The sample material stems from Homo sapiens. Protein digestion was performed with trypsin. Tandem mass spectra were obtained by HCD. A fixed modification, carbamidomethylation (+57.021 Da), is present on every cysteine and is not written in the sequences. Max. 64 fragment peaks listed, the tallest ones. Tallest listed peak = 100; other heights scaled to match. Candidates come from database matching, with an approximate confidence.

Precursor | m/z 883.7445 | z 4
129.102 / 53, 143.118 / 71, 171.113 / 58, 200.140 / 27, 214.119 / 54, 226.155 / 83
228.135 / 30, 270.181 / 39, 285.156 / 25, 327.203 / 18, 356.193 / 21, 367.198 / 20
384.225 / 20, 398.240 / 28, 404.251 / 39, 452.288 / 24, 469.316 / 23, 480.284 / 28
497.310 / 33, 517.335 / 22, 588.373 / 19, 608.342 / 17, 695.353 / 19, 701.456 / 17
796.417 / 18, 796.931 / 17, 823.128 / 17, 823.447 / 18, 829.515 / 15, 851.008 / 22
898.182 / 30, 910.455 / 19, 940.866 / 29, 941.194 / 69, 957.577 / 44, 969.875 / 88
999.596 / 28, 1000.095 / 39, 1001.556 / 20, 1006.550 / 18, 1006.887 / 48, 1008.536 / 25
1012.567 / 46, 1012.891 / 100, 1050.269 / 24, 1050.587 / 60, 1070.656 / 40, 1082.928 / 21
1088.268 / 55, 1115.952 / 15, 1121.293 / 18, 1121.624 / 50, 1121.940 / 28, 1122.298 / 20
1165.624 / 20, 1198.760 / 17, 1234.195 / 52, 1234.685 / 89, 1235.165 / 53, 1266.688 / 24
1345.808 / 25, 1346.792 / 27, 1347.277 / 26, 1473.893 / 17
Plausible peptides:
#1 GLVNLQSGAPKPEENPSLNIQFKIQQLAISGLK (firm)
Modified residues: none
Chemical formula: C158H263N43O48
Calculated mass: 3530.9461 Da
Intensity explained: 65%
Source protein: AP-3 complex subunit mu-1 (AP3M1, Q9Y2T2)
Protein positions: 356-388
Annotated peaks:
129.102 / 53 (y1-H2O), 143.118 / 71 (a2), 171.113 / 58 (b2), 200.140 / 27 (internal NL-CO), 214.119 / 54 (internal VN), 226.155 / 83 (internal PK)
228.135 / 30 (internal NL), 270.181 / 39 (b3), 285.156 / 25 (unassigned), 327.203 / 18 (internal LVN), 356.193 / 21 (internal NLQ), 367.198 / 20 (b4-NH3)
384.225 / 20 (b4), 398.240 / 28 (unassigned), 404.251 / 39 (y4), 452.288 / 24 (unassigned), 469.316 / 23 (a5), 480.284 / 28 (b5-NH3)
497.310 / 33 (b5), 517.335 / 22 (y5), 588.373 / 19 (y6), 608.342 / 17 (b6-NH3), 695.353 / 19 (unassigned), 701.456 / 17 (y7)
796.417 / 18 (unassigned), 796.931 / 17 (unassigned), 823.128 / 17 (y22+++), 823.447 / 18 (unassigned), 829.515 / 15 (y8), 851.008 / 22 (y15++)
898.182 / 30 (y24+++), 910.455 / 19 (unassigned), 940.866 / 29 (y26+++), 941.194 / 69 (y26+++ isotope), 957.577 / 44 (y9), 969.875 / 88 (y27+++)
999.596 / 28 (y18++), 1000.095 / 39 (y18++ isotope), 1001.556 / 20 (unassigned), 1006.550 / 18 (unassigned), 1006.887 / 48 (unassigned), 1008.536 / 25 (unassigned)
1012.567 / 46 (y28+++), 1012.891 / 100 (unassigned), 1050.269 / 24 (y29+++), 1050.587 / 60 (unassigned), 1070.656 / 40 (y10), 1082.928 / 21 (unassigned)
1088.268 / 55 (y30+++), 1115.952 / 15 (unassigned), 1121.293 / 18 (y31+++), 1121.624 / 50 (y31+++ isotope), 1121.940 / 28 (unassigned), 1122.298 / 20 (unassigned)
1165.624 / 20 (unassigned), 1198.760 / 17 (y11), 1234.195 / 52 (y22++), 1234.685 / 89 (unassigned), 1235.165 / 53 (unassigned), 1266.688 / 24 (unassigned)
1345.808 / 25 (y12), 1346.792 / 27 (unassigned), 1347.277 / 26 (unassigned), 1473.893 / 17 (y13)